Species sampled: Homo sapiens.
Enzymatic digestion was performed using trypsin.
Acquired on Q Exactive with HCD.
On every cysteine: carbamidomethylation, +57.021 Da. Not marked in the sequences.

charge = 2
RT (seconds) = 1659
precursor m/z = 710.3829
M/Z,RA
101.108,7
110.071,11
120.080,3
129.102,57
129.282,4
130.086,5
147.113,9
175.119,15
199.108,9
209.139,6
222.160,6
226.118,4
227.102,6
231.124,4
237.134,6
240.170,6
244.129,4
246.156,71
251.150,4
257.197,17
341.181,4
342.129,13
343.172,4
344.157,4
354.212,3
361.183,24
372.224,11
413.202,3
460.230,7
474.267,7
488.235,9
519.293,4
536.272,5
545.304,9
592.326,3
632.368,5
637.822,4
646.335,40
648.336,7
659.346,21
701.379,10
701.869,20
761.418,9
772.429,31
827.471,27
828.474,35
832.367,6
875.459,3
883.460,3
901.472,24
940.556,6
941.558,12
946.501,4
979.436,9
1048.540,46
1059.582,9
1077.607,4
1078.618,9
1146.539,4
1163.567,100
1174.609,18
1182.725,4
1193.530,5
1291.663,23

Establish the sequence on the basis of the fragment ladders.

The 2+ precursor at m/z 710.3829 corresponds to a neutral mass of 1418.751 Da.

Beginning at water plus a proton (19.018), read the y ions from the C-terminus:
y1 175.119: +156.101 = R
y2 246.156: +71.037 = A
y3 361.183: +115.027 = tentatively D
y4 474.267: +113.084 = L/I
y5 545.304: +71.037 = A
y6 659.346: +114.042 = N
y7 772.429: +113.083 = L/I
y8 901.472: +129.043 = E
y9 1048.540: +147.068 = F
y10 1163.567: +115.027 = D
y11 1291.663: +128.096 = K
From the final y ion to the full peptide (MH+): 128.10 = K

For the b series, read from the N-terminus and start from a proton (1.007):
b2 257.197: +256.190 = tentatively K + K
b3 372.224: +115.027 = D
b4 519.293: +147.069 = F
b5 648.336: +129.043 = E
b6 761.418: +113.082 = L/I
b7 875.459: +114.041 = N
b8 946.501: +71.042 = A
b9 1059.582: +113.081 = L/I
b10 1174.609: +115.027 = tentatively D
Last b -> MH+ - H2O (whole peptide): 227.14 = a gap that fits A + R, or L/I + N, or Q + V (order open)

Sequence with mass gaps: KKDFELNAL[115.027]AR. Read L as L or I.

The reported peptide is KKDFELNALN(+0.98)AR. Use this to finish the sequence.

115.027 Da is N(+0.98), whose residues add up to 115.027.
Total: 1418.752 Da calculated, 1418.751 Da from the precursor.

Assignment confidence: secure, 99%
Matched peaks: 101.108 a1 | 120.080 F immonium | 175.119 y1 | 240.170 b2-17 | 244.129 int(KD) | 246.156 y2 | 257.197 b2 | 343.172 y3-18 | 344.157 y3-17 | 354.212 b3-18 | 361.183 y3 | 372.224 b3 | 474.267 y4 | 519.293 b4 | 545.304 y5 | 637.822 y11-17^2+ | 646.335 y11^2+ | 648.336 b5 | 659.346 y6 | 701.379 parent-18^2+ | 701.869 parent-17^2+ | 761.418 b6 | 772.429 y7 | 875.459 b7 | 883.460 y8-18 | 901.472 y8 | 946.501 b8 | 1048.540 y9 | 1059.582 b9 | 1146.539 y10-17 | 1163.567 y10 | 1174.609 b10 | 1291.663 y11